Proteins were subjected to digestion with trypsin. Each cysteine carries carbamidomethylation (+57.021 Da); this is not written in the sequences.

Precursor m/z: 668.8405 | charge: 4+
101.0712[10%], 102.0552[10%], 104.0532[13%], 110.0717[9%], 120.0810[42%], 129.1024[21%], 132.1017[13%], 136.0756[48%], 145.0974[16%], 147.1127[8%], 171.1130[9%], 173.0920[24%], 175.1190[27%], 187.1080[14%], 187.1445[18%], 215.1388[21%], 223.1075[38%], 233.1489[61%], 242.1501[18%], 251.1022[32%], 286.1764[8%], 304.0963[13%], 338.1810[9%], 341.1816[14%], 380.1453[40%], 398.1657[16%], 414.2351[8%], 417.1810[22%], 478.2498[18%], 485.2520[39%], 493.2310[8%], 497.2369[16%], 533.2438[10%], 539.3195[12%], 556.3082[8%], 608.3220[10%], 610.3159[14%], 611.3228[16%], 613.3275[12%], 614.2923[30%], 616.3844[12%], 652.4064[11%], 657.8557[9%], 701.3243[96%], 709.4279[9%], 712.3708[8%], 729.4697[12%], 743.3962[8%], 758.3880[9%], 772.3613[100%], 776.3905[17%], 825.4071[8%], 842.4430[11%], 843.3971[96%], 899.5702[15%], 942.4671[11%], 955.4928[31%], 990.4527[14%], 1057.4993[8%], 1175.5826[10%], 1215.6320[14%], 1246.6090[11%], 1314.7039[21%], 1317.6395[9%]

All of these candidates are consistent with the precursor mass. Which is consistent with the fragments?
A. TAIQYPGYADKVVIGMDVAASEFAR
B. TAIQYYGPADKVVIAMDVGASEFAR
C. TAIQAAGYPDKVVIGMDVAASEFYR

Choice C, TAIQAAGYPDKVVIGMDVAASEFYR. Matched b and y fragment ions: 4 for A, 4 for B and 19 for C.

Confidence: 99%
Marked peaks: 101.0712 imm. Q; 102.0552 imm. E; 104.0532 imm. M; 120.0810 imm. F; 136.0756 imm. Y; 145.0974 a2; 171.1130 IG internal; 173.0920 b2; 175.1190 y1; 242.1501 IQ internal; 286.1764 b3; 304.0963 GMD internal; 338.1810 y2; 341.1816 PDK internal; 414.2351 b4; 417.1810 IGMD internal; 485.2520 y3; 539.3195 PDKVV internal; 556.3082 b6; 608.3220 b12 2+; 613.3275 b7; 614.2923 y4; 652.4064 PDKVVI internal; 657.8557 b13 2+; 701.3243 y5; 758.3880 b8-H2O; 772.3613 y6; 776.3905 b8; 843.3971 y7; 942.4671 y8; 1057.4993 y9; 1215.6320 b12; 1314.7039 b13